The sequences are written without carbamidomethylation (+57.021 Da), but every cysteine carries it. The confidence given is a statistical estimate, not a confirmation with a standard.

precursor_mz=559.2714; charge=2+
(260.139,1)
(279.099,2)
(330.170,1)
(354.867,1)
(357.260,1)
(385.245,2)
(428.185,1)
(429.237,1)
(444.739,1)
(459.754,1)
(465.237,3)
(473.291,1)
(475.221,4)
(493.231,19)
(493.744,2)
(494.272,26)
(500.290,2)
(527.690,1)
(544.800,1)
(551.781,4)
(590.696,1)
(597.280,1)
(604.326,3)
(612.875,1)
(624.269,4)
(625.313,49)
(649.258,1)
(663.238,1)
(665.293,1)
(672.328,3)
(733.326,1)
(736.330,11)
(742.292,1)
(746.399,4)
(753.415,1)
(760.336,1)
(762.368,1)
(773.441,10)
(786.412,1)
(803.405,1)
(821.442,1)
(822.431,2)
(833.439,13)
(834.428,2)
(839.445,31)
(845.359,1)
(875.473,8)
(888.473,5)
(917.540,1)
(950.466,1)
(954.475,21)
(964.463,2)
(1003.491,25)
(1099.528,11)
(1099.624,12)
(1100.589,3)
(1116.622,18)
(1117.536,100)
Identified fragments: 494.272: y4 | 625.313: y5 +M | 839.445: y6 +K(+86.04) | 954.475: y7 +D | 279.099: b2 +YD | 493.231: b3 +K(+86.04) | 624.269: b4 +M | 822.431: y6-NH3 | 475.221: b3-H2O | 465.237: a3 | 1117.536: p
Interpretation: YDK(+86.04)MGYVR, 90%
Mods: hydroxyisobutyrylation on K3; Chemical formula: C50H76N12O15S; Calculated monoisotopic mass: 1116.5274 Da; Precursor mass error: +0.8 ppm; Share of listed intensity explained: 60%; Bond coverage: 4 of 7; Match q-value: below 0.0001; From protein: Phosphatidylinositol 4-kinase alpha (Pi4ka, E9Q3L2); Order taken from the database: G5-R8

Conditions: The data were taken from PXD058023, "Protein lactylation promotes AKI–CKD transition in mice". The specimen is from Mus musculus. Conditions of this sample: material: kidney. Digest: trypsin. Analysis was carried out on timsTOF Pro. Where isotope peaks gave a fragment's charge, it was converted to its singly charged m/z.